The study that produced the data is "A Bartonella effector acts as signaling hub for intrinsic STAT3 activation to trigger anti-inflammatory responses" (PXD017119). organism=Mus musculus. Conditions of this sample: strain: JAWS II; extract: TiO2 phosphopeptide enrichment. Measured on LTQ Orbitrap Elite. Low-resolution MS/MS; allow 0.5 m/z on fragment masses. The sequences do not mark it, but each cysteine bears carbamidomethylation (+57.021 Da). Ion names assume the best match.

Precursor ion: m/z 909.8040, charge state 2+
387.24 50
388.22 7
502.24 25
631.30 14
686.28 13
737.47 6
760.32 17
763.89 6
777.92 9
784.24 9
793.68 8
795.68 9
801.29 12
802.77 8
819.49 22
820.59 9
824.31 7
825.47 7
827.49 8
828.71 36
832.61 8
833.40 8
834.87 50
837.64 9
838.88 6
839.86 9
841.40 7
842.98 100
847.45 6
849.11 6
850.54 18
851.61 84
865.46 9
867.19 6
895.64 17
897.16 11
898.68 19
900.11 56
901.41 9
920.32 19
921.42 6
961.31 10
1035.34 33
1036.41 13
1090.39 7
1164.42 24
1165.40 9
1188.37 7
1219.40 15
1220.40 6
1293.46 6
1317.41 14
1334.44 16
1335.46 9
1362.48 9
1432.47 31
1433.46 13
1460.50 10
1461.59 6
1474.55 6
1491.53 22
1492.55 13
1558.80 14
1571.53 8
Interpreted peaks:
387.24  y3
1035.34  y8
1432.47  b11
502.24  y4
1164.42  y9
1491.53  y12-H3PO4
920.32  y7
760.32  y6
1334.44  b11-H3PO4
1219.40  b10-H3PO4
1317.41  b10
631.30  y5
1036.41  y8 isotope
1433.46  b11 isotope
1492.55  y12-H3PO4 isotope
686.28  b6-H3PO4
801.29  b7-H3PO4
961.31  b8-H3PO4
1460.50  y11
1335.46  b11-H3PO4 isotope
1165.40  y9 isotope
1362.48  y11-H3PO4
784.24  b6
1571.53  y12-H2O
1090.39  b9-H3PO4
1188.37  b9
388.22  y3 isotope
921.42  y7 isotope
1293.46  y10
1461.59  y11 isotope
1220.40  b10-H3PO4 isotope
Potential peptides: {"TQES[Phospho]EEDCEEDPDR": "medium, 75%", "T[Phospho]QESEEDCEEDPDR": "very low, 20%"}
Protein: Presenilin-2 (Psen2, Q61144) | Residues: 49-62 | Taxon: Mus musculus